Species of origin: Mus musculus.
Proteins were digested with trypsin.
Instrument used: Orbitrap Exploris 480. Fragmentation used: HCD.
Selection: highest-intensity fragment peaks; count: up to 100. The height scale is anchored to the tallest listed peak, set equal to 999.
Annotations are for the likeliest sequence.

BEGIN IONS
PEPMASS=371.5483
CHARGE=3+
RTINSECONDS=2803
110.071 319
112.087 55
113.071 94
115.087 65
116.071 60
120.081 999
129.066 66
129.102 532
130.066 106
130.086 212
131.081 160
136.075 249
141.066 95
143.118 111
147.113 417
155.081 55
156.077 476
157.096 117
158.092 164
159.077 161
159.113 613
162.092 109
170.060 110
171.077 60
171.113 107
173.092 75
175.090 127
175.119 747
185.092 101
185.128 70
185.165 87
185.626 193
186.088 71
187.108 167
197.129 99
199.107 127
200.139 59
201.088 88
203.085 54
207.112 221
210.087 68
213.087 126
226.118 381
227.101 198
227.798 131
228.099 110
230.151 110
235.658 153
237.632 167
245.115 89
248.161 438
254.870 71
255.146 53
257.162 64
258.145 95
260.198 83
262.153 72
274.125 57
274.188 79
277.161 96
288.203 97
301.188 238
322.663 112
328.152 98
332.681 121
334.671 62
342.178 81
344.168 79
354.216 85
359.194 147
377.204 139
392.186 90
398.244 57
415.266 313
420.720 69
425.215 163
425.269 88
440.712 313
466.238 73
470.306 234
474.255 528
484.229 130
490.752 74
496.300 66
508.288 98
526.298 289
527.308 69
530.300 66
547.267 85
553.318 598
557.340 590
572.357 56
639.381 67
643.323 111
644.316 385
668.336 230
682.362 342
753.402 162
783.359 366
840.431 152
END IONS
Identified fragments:
147.113  y1
248.161  y2
377.204  y3
474.255  y4
237.632  y4++
200.139  b2
301.188  b3
398.244  b4
526.298  b5
639.381  b6
129.102  y1-H2O
130.086  y1-NH3
230.151  y2-H2O
116.071  y2-NH3++
359.194  y3-H2O
508.288  b5-H2O
Best candidate: KATPQIPETK (0.99)
Molecular formula: C49H85N13O16 | Theoretical neutral mass: 1111.6237 Da | Precursor mass error: -0.6 ppm | Intensity explained: 20% | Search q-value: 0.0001 | Protein match: Myb-binding protein 1A (Mybbp1a, Q7TPV4) | Stretches of unproven order: K1-A2